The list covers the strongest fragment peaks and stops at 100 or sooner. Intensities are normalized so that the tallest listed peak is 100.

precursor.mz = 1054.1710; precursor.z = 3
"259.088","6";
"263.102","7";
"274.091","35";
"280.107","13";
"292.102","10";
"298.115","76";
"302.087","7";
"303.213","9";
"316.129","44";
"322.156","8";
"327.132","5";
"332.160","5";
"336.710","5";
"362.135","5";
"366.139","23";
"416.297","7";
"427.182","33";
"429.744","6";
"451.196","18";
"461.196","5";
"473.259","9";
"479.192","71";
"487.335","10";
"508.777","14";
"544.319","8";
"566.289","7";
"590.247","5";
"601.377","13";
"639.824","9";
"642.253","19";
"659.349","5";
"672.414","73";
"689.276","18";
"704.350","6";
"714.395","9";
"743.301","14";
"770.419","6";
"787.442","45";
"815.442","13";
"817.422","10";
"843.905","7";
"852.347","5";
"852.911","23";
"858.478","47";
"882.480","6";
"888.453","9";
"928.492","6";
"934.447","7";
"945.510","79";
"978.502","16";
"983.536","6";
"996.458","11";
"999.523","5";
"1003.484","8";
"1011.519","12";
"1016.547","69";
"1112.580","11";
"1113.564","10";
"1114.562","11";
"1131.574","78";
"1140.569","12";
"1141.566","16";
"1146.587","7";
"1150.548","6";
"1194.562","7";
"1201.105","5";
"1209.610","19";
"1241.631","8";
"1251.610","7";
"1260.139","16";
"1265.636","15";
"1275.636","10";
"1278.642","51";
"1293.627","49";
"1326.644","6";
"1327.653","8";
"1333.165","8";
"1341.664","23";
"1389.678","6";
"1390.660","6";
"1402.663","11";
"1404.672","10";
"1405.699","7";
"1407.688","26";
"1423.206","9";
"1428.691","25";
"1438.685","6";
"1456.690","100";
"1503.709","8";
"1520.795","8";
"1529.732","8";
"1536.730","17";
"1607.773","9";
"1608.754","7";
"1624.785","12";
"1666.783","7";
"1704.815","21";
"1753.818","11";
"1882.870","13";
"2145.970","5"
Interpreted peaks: y2 303.213 | y3 416.297 | y4 487.335 | y5 601.377 | y6 672.414 | y6^2 336.710 | y7 787.442 | y8 858.478 | y8^2 429.744 | y9 945.510 | y9^2 473.259 | y10 1016.547 | y10^2 508.777 | y11 1131.574 | y11^2 566.289 | y12 1278.642 | y12^2 639.824 | y13 1407.688 | y13^2 704.350 | y14 1536.730 | y15 1607.773 | y16 1704.815 | y16^2 852.911 | y17^2 934.447 | y22^2 1209.610 | y23^2 1260.139 | y24^2 1341.664 | b2 316.129 | b3 479.192 | b4 642.253 | b5 743.301 | b7 996.458 | b9 1194.562 | b10 1293.627 | b11 1456.690 | b13 1624.785 | b14 1753.818 | b15 1882.870 | y7-NH3 770.419 | y9-NH3 928.492 | y10-NH3 999.523 | y11-H2O 1113.564 | y13-H2O 1389.678 | y13-NH3 1390.660 | y16-H2O^2 843.905 | y23-NH3^2 1251.610 | b2-H2O 298.115 | b11-H2O 1438.685 | a3 451.196 | a10 1265.636 | a11 1428.691 | int. FD 263.102 | int. YY 327.132 | int. YPA 332.160 | int. PAEE 427.182 | int. PAEEFD 689.276 | int. PRPTVY 714.395 | y11-H2O isotope 1114.562
Top candidate: [+42.0106]-SWYYTPRPTVYPAEEFDASADANALRK
Posterior probability: 99%
Lower-ranked matches: n/a
Modified residues: acetylation on the N-terminus
Elemental formula: C144H206N36O45
Calculated monoisotopic mass: 3159.4938 Da
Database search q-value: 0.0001
Precursor neutral mass: 3159.491 Da
Residues the ladder does not order: S1-W2, P6-R7, P8-T9, R26-K27

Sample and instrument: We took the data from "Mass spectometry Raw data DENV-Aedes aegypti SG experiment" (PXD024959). Species in the dataset: Aedes aegypti and Dengue virus. The study looks for Aedes aegypti salivary gland proteins that bind dengue virus particles. Sucrose-purified DENV2 virions were incubated with or without salivary gland extract, re-purified on a sucrose gradient and analysed by LC-MS/MS in three biological replicates. Candidate binders were then tested by RNAi in cells and mosquitoes. The digest was prepared with trypsin.